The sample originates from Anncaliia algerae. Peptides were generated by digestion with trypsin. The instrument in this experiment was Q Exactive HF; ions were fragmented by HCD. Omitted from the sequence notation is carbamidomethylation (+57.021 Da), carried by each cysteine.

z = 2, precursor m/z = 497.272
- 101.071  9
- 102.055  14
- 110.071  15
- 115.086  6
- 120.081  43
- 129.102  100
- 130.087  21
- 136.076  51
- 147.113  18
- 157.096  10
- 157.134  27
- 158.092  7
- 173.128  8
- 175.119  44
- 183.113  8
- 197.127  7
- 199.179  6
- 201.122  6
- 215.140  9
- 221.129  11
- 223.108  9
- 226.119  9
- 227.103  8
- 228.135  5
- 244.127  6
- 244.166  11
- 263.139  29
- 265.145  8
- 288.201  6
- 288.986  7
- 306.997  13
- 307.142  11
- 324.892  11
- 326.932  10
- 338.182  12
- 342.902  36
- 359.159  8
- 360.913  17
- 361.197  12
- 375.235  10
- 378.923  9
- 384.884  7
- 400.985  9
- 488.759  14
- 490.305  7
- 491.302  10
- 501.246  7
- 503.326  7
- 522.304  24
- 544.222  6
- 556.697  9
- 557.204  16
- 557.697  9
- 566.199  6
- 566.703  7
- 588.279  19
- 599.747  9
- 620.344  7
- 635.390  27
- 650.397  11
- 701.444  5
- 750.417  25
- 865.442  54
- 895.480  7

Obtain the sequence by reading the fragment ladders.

The precursor sits at m/z 497.272 with charge 2+, so the neutral mass is 992.529 Da.

The y series goes from the C-terminus, and its starting value is water plus a proton (19.018):
y1 175.119: +156.101 = R
y2 288.201: +113.082 = L/I
y3 375.235: +87.034 = S
y4 522.304: +147.069 = F
y5 635.390: +113.086 = L/I
y6 750.417: +115.027 = D
y7 865.442: +115.025 = D
From the final y ion to the whole peptide (MH+): 128.09 = K

Here is the b series, read from the N-terminus and starting from a proton (1.007):
b2 244.127: +243.120 = a gap that could be D + K, or G + W, or R + S
b3 359.159: +115.032 = D

The assignment is KDDLFSIR, and calculation gives its mass as 992.529 Da. The ladders do not distinguish L from I.

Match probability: 0.99
Peak annotations: 120.081: F immonium; 158.092: y1-NH3; 175.119: y1; 226.119: b2-H2O; 227.103: b2-NH3; 244.127: b2; 288.201: y2; 359.159: b3; 375.235: y3; 488.759: precursor-NH3²⁺; 522.304: y4; 635.390: y5; 750.417: y6; 865.442: y7